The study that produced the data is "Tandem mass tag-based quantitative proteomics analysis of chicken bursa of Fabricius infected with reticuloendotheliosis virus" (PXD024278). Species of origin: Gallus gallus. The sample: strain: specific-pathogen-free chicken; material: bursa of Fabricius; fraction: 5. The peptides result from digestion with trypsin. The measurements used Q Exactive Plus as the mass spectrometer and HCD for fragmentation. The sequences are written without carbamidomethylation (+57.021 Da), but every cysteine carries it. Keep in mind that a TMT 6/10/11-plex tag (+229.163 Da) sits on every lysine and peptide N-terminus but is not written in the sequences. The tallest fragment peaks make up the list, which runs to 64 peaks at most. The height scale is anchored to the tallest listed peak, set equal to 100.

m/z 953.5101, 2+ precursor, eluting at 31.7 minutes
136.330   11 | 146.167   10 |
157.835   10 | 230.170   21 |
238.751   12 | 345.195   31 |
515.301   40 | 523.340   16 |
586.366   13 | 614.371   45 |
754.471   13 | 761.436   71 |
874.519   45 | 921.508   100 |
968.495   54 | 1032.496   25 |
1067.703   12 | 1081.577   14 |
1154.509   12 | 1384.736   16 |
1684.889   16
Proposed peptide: DLGVFIPAPMSQVM(ox)R
Confidence in the match: tentative
Other possibilities: DLGVFIPAPM(ox)SQVMR, tentative
Localization is not certain.
Measured neutral mass: 1905.006 Da
Assignments for the leading candidate:
- 1032.496: y9
- 345.195: b1
- 515.301: b3
- 614.371: b4
- 761.436: b5
- 874.519: b6
- 968.495: y9-CH4SO
- 1081.577: y10-CH4SO
- 1384.736: y13-CH4SO
- 921.508: p-CH4SO²⁺
- 230.170: tag ion